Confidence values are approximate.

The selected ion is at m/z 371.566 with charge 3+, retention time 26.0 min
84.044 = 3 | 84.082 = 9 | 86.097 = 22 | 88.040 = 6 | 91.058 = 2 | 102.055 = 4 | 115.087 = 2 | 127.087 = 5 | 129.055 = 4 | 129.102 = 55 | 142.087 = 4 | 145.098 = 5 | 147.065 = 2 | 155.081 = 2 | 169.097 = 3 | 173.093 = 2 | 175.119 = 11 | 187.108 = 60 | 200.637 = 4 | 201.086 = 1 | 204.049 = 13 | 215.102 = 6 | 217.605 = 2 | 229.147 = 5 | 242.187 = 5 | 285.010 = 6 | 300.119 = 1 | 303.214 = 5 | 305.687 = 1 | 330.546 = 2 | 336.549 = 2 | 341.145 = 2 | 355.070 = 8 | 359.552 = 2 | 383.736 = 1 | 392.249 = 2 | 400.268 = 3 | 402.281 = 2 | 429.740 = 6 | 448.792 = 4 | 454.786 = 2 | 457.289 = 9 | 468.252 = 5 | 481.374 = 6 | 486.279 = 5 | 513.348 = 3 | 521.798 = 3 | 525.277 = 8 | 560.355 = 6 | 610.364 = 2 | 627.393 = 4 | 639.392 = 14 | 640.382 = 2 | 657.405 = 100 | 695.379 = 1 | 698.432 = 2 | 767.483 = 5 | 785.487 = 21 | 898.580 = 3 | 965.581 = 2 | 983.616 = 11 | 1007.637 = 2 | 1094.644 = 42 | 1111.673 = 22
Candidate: DVIKPGTVKR
Reliability: secure
Modifications: none
Chemical formula: C49H89N15O14
Intensity explained: 51%
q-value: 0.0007
Source protein: DnaJ homolog subfamily B member 5 (DNAJB5, O75953)
Position in protein: 294-303
Protein's organism: Homo sapiens
Neutral mass: 1111.676 Da
Order not fixed by the main ion series: D1-V2
Peak annotations: Imm-K-NH3 (84.082) | Imm-L/I (86.097) | a1 (88.040) | internal PG-CO (127.087) | internal PG (155.081) | y1 (175.119) | a2 (187.108) | b2 (215.102) | internal IK (242.187) | y2 (303.214) | b6^2+ (305.687) | y3 (402.281) | y5 (560.355) | b6 (610.364) | y6-H2O (639.392) | y6-NH3 (640.382) | y6 (657.405) | y7-H2O (767.483) | y7 (785.487) | y8 (898.580)

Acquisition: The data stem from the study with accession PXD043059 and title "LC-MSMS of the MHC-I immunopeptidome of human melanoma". Sample organism: Homo sapiens. Sample conditions: extract: MHC class I immunoprecipitated peptides. Enzyme field: none; sample not digested. The instrument was orbitrap.